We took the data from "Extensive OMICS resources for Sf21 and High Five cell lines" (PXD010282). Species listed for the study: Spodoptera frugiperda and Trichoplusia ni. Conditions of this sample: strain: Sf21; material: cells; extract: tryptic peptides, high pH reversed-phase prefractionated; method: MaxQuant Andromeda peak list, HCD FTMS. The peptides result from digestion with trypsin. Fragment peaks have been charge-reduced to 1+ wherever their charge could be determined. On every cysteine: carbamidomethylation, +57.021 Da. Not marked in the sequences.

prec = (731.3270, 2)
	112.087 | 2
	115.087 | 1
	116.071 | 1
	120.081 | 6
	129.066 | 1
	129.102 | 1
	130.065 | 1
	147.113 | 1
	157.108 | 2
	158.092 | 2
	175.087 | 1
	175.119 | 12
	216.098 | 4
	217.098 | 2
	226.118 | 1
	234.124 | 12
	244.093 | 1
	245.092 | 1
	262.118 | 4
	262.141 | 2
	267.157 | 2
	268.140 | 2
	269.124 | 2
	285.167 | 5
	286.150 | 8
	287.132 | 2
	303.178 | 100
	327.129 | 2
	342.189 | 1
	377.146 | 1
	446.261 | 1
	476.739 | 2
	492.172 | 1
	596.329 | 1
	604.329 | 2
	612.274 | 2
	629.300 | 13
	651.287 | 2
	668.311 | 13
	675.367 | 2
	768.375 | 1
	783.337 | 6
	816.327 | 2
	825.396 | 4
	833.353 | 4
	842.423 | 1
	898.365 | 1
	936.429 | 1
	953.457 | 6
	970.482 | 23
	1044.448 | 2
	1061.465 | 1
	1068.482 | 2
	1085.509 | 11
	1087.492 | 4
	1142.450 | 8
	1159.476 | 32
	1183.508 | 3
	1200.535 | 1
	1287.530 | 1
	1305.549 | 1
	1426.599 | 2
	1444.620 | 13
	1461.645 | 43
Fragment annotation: 175.119 y1 +R; 303.178 y2 +Q; 629.300 y5 +PND; 842.423 y7 +GR; 970.482 y8 +Q; 1085.509 y9 +D; 1200.535 y10 +D; 262.118 b2 +NF; 377.146 b3 +D; 492.172 b4 +D; 833.353 b7 +QGR; 1044.448 b9 +PN; 1159.476 b10 +D; 1287.530 b11 +Q; 157.108 y1-H2O; 158.092 y1-NH3; 285.167 y2-H2O; 286.150 y2-NH3; 612.274 y5-NH3; 768.375 y6-NH3; 825.396 y7-NH3; 953.457 y8-NH3; 476.739 y8-H2O++; 1068.482 y9-NH3; 1183.508 y10-NH3; 245.092 b2-NH3; 816.327 b7-NH3; 1142.450 b10-NH3; 234.124 a2; 1461.645 precursor; 216.098 internal DQ-CO; 244.093 internal DQ; 327.129 internal PND; 342.189 internal QGR; 112.087 immonium R-NH3; 120.081 immonium F
Assignment: NFDDQGRPNDQR (almost certain)
Explained intensity: 82%; Bonds covered: 8 of 11; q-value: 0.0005; Observed mass: 1460.639 Da